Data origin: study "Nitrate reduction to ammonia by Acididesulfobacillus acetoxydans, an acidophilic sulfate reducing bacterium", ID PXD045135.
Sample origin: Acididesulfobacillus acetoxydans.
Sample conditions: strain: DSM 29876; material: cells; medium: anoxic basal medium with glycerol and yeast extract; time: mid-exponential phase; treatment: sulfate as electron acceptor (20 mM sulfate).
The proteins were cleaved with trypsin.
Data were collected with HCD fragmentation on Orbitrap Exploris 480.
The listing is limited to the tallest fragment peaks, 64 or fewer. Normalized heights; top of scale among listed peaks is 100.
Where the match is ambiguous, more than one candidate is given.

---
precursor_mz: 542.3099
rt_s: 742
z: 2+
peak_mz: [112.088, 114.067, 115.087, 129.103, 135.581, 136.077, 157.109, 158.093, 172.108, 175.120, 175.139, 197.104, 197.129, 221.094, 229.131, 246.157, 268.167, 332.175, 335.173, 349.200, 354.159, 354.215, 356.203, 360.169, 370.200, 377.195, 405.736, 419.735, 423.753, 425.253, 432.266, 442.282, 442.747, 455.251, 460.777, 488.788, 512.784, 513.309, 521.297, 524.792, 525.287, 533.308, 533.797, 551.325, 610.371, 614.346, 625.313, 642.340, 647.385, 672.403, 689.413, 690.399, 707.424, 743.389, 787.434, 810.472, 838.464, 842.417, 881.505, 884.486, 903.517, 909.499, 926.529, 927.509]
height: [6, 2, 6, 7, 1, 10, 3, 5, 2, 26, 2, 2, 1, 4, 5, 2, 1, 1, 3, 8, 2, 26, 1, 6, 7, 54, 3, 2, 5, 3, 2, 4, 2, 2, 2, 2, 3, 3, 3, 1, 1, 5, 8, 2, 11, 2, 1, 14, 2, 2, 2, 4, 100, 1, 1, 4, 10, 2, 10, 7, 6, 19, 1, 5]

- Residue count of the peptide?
  Residues: 10.

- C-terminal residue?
  Arginine, i.e. R.

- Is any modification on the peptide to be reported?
  The answer is no.

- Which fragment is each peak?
  112.088 -> immonium R-NH3, 136.077 -> immonium Y, 157.109 -> y1-H2O, 158.093 -> y1-NH3, 175.120 -> y1, 197.129 -> int(PV), 221.094 -> b2, 229.131 -> y2-NH3, 246.157 -> y2, 268.167 -> int(APV), 349.200 -> a3, 354.215 -> y7++, 360.169 -> b3-NH3, 370.200 -> b7++, 377.195 -> b3, 419.735 -> b8++, 423.753 -> y8-NH3++, 425.253 -> y4-NH3, 432.266 -> y8++, 442.282 -> y4, 455.251 -> b9++, 460.777 -> y9++, 533.308 -> precursor-H2O++, 533.797 -> precursor-NH3++, 610.371 -> y6, 614.346 -> a6, 625.313 -> b6-NH3, 642.340 -> b6, 690.399 -> y7-NH3, 707.424 -> y7, 810.472 -> a8, 838.464 -> b8, 881.505 -> a9, 903.517 -> y9-NH3, 909.499 -> b9

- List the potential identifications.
  * YGRPPAPVAR 0.99

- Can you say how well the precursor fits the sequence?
  Compared with the calculated m/z (542.3065), the error amounts to +6.2 ppm.

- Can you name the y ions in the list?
  y1, y2, y4, y6, y7, y8 and y9.

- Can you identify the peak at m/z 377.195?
  m/z 377.195 is due to b3, that is, the first 3 residues (YGR), charge 1+.

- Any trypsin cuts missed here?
  It has none.